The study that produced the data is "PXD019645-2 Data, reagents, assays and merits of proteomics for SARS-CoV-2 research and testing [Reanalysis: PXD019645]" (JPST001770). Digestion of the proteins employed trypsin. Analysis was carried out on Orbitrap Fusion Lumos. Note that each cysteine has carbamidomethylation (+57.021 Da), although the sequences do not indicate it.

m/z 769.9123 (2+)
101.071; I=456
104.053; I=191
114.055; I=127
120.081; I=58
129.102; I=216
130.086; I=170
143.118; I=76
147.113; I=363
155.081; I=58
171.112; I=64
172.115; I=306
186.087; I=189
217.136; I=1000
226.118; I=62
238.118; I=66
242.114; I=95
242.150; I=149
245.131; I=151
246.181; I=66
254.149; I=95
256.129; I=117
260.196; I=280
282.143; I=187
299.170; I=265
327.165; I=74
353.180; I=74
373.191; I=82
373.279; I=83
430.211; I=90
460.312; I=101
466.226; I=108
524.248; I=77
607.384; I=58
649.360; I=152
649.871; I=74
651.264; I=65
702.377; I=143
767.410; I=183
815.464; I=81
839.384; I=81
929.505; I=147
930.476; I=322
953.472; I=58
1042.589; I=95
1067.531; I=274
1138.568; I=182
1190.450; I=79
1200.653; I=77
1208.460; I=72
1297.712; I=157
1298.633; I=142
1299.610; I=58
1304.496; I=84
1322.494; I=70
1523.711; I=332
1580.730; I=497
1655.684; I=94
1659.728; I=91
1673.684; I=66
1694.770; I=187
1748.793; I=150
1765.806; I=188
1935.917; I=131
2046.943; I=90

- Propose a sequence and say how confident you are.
  [Acetyl]-AQPGTLNLNNEVVK
Conf.: secure

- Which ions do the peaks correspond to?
  147.113 [y1] | 246.181 [y2] | 702.377 [y6] | 815.464 [y7] | 929.505 [y8] | 1042.589 [y9] | 1200.653 [y11] | 1297.712 [y12] | 649.360 [y12²⁺] | 114.055 [b1] | 242.114 [b2] | 129.102 [y1-H2O] | 130.086 [y1-NH3] | 101.071 [immonium Q]

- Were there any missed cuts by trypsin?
  It has none.

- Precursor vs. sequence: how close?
  The theoretical value, m/z 769.9123, yields a relative error of 0.0 ppm.